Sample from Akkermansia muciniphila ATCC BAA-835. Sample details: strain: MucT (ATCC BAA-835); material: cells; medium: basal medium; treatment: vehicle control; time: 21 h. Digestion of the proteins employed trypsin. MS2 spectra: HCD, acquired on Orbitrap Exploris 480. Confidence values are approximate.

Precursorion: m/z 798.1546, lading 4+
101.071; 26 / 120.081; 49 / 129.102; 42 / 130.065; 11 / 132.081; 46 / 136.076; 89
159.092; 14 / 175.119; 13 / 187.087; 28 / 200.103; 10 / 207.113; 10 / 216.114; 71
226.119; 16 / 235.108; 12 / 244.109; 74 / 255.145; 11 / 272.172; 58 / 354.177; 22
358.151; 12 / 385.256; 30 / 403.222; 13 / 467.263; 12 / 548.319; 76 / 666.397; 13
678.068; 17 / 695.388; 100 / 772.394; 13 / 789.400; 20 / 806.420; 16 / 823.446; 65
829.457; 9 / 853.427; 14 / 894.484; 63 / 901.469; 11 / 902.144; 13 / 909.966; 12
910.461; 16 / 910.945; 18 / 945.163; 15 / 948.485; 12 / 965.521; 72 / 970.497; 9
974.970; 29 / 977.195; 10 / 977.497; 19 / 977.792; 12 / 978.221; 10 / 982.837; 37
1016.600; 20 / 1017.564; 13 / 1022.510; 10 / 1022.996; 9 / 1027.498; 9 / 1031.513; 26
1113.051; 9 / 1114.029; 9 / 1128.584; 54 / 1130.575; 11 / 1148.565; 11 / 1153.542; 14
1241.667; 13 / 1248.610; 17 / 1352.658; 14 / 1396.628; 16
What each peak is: y1 (175.119), y2 (272.172), y3 (385.256), y4 (548.319), y5 (695.388), y6 (823.446), y7 (894.484), y8 (965.521), y9 (1128.584), y10 (1241.667), y24(3+) (982.837), b2 (244.109), b3 (358.151), b11 (1396.628), b15(2+) (910.945), b16(2+) (974.970), b17(2+) (1031.513), b18(2+) (1113.051), b19(2+) (1148.565), y2-17 (255.145), y6-17 (806.420), y8-17 (948.485), b17-18(2+) (1022.510), b17-17(2+) (1022.996), a2 (216.114), int(AQ) (200.103), int(YA-28) (207.113), int(PQ) (226.119), int(YA) (235.108), int(PQQ) (354.177), int(PQQL) (467.263), imm Q (101.071), imm F (120.081), imm Y (136.076), imm W (159.092)
Candidate peptides:
#1 GWNESELNRFYKAPQQLYAAQFYIPR	0.99
Modified residues: none | Calculated monoisotopic mass: 3188.5832 Da | From protein: PA14 domain-containing protein (Amuc_1246, B2URI6) | Neutral mass: 3188.589 Da | Order taken from the database: G1-W2, E4-Y11, K12-Q15